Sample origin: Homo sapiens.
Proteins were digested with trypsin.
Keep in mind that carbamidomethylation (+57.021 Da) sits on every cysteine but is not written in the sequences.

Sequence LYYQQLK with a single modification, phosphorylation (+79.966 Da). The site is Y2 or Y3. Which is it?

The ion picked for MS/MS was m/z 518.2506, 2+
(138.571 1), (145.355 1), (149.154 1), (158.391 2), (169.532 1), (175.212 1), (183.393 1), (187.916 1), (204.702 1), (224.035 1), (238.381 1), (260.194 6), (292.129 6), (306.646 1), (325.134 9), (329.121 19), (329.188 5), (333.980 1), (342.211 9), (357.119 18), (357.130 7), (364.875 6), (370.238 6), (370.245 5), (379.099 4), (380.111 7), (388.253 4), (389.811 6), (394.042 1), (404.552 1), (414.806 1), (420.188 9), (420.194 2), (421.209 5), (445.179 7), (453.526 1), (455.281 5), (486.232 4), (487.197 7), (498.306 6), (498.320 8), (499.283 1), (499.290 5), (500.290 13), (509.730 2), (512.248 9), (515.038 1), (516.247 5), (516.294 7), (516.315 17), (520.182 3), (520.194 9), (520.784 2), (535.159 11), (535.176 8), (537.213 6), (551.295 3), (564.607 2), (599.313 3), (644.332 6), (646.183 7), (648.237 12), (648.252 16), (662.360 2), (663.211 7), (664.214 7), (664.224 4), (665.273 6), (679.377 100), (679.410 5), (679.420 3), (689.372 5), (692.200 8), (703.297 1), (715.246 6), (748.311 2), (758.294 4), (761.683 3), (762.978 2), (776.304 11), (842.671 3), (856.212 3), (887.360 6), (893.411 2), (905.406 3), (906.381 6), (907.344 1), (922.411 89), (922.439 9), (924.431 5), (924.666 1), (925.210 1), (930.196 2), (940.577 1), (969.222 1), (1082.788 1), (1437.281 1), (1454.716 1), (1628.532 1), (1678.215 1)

Y2 accounts for b2 at 357.119 and y5 at 679.377, which Y3 cannot do. LY(ph)YQQLK, with Y2 as the site.

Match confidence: 99%
Interpreted peaks: y2 = 260.194 | int. YQ = 292.129 | a2 = 329.121 | b2 = 357.119 | y3-H2O = 370.245 | y3 = 388.253 | int. YQQ = 420.188 | y4-NH3 = 499.290 | parent-NH3(2+) = 509.730 | y4 = 516.315 | b3 = 520.182 | int. Y(ph)YQ = 535.159 | b4 = 648.237 | y5-NH3 = 662.360 | int. Y(ph)YQQ = 663.211 | y5 = 679.377 | b5-H2O = 758.294 | b5 = 776.304 | y6 = 922.411